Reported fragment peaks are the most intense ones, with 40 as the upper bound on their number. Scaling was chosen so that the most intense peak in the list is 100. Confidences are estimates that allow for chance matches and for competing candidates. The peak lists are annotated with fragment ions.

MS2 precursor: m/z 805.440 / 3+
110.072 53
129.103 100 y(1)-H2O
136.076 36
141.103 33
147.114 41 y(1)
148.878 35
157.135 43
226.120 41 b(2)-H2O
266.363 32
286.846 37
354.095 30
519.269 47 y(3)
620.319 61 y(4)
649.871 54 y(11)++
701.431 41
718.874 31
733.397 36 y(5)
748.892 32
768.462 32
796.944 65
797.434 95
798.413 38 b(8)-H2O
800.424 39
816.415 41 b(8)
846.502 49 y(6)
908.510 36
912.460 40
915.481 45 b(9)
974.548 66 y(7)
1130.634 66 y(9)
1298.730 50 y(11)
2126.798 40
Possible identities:
- DKAATESLVNSPAGVQILTWWK (90%)
Modified residues: none; Formula: C110H172N28O33; Calculated monoisotopic mass: 2413.2642 Da; Organism: Acididesulfobacillus acetoxydans; Precursor neutral mass: 2413.298 Da

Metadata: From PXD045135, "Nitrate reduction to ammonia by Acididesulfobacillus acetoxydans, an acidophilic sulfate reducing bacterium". Material from Acididesulfobacillus acetoxydans was analysed. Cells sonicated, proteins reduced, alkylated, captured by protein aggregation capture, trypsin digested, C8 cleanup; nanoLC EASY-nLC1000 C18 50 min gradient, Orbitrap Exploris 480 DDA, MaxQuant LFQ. Experimental condition: strain: DSM 29876; material: cells; medium: anoxic basal medium with glycerol and yeast extract; time: mid-exponential phase; treatment: nitrate as electron acceptor (20 mM nitrate). The digestion used trypsin. Acquisition details: instrument Orbitrap Exploris 480, fragmentation HCD.